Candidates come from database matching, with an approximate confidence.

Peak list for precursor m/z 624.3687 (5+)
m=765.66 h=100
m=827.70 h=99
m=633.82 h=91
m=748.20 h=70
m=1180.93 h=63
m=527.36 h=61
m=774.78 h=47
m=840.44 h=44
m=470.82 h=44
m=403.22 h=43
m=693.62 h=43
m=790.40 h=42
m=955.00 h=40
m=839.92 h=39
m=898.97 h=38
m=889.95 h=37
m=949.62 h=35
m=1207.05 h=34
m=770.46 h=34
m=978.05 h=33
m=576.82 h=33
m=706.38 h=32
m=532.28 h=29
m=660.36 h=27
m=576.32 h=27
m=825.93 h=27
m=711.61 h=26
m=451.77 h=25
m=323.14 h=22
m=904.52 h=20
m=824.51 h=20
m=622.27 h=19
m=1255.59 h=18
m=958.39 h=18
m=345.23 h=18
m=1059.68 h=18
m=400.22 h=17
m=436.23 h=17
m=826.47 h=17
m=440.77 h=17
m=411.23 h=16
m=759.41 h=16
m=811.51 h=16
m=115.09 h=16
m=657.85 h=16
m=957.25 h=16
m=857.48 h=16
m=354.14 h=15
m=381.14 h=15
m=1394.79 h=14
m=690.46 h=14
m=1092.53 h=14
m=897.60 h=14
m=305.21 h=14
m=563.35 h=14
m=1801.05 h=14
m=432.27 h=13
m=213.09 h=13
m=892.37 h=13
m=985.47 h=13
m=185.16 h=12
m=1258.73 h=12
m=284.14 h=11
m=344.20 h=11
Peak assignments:
- 305.21: cleaved tag
- 470.82: y(3)++
- 527.36: y(4)++
- 633.82: b(8)++
- 839.92: b(12)-H2O++
- 889.95: b(13)-NH3++
- 955.00: b(14)++
Interpretation: (tmtpro)-TFYGLHQDFPSVVLVGLGK(tmtpro)K(tmtpro)
Certainty: high, 90%
Not ruled out: none close
Calculated monoisotopic mass: 3116.8208 Da | Matched intensity: 18% | Bonds covered: 4 of 19 | Measured neutral mass: 3116.807 Da | Order not shown by the fragments: T1-D8, F9-L14, V15-G16, G18-K20

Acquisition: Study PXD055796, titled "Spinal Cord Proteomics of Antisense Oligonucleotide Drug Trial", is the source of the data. The sample was prepared from Homo sapiens. Sample details: run type: fraction series; material: spinal cord tissue; extract: high-pH reversed-phase peptide fraction; fraction: 57. Protein digestion was performed with trypsin. These are HCD spectra acquired on Orbitrap Astral.